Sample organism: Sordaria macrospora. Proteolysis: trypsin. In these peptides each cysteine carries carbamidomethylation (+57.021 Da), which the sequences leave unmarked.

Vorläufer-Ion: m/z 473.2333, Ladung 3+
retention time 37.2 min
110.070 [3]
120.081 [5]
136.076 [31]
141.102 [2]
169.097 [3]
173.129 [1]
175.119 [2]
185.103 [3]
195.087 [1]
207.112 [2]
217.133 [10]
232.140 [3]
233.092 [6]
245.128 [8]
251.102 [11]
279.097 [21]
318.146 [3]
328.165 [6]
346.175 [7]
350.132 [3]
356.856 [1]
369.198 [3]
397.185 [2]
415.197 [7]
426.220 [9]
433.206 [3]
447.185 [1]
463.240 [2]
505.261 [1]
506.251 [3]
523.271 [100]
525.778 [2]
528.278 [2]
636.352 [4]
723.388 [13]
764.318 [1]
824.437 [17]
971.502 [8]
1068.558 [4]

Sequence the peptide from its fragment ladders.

For the precursor at m/z 473.2333 in charge state 3+, the neutral mass is 1416.678 Da.

y series, C-terminal end first, starting from the mass of water plus a proton (19.018):
y1 175.119: +156.101 = R
y2 232.140: +57.021 = G
y3 369.198: +137.058 = H
y4 426.220: +57.022 = G
y5 523.271: +97.051 = P
y6 636.352: +113.081 = L/I
y7 723.388: +87.036 = S
y8 824.437: +101.049 = T
y9 971.502: +147.065 = F
y10 1068.558: +97.056 = P
Gap from the last y ion to MH+: 349.13 = a gap (could be W + Y, in either order)

b ladder, starting at 1.007 for a proton, read from the N-terminus:
b2 279.097: +278.090 = a gap (could be D + Y, or F + M, or M + M(+15.99), in either order)
b3 350.132: +71.035 = A
b4 447.185: +97.053 = P

So far the sequence reads [278.090]APFTSLPGHGR, with masses in place of the unread parts. Leu and Ile weigh the same, so both are written L.

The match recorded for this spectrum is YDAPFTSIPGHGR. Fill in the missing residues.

Gap 278.090 -> YD (278.090)
The whole peptide comes to 1416.679 Da, against 1416.678 measured.

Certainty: very strong, 99%
Peak labels: {"y1": 175.119, "y2": 232.140, "y3": 369.198, "y3++": 185.103, "y4": 426.220, "y5": 523.271, "y6": 636.352, "y7": 723.388, "y8": 824.437, "y9": 971.502, "y10": 1068.558, "y10+++": 356.856, "b2": 279.097, "b3": 350.132, "b4": 447.185, "y5-NH3": 506.251, "y10-H2O++": 525.778, "b7-H2O": 764.318, "a2": 251.102, "internal-AP-CO": 141.102, "internal-AP": 169.097, "internal-GH": 195.087, "internal-PF-CO": 217.133, "internal-PF": 245.128, "internal-PFT-H2O": 328.165, "internal-PFT": 346.175, "internal-PFTS": 433.206, "imm(H)": 110.070, "imm(F)": 120.081, "imm(Y)": 136.076}